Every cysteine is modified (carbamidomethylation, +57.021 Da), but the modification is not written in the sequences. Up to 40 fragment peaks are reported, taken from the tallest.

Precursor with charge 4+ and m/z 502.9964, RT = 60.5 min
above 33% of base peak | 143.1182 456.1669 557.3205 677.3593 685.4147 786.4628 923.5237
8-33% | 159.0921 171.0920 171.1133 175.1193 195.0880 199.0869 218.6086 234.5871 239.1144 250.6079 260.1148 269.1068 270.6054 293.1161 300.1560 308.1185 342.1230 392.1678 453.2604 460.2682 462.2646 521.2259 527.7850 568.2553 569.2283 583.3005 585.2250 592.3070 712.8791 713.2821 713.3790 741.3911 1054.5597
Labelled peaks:
175.1193	y1
460.2682	y3
557.3205	y4
685.4147	y5
786.4628	y6
923.5237	y7
462.2646	y7++
1054.5597	y8
527.7850	y8++
592.3070	y9++
677.3593	y11++
712.8791	y12++
741.3911	y13++
195.0880	b2
342.1230	b3
585.2250	b5
293.1161	b5++
713.2821	b7
453.2604	y7-H2O++
583.3005	y9-H2O++
521.2259	b5-CH4SO
143.1182	int. GL-CO
171.1133	int. GL
239.1144	int. HT
269.1068	int. MH
300.1560	int. GLE
159.0921	W immonium
713.3790	y12++ 13C
Possible sequences:
  HGM(+15.99)WGAGLEMHTKPWVR, 0.99
Elemental formula: C90H133N27O22S2; Calculated monoisotopic mass: 2007.9560 Da; Explained intensity: 78%; Measured neutral mass: 2007.956 Da

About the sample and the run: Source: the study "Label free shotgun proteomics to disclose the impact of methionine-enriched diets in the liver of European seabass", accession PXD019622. The sample comes from Dicentrarchus labrax. Recorded for this sample: material: liver; time: 85 days of feeding. Digestion protease: trypsin. Acquisition was done on Q Exactive.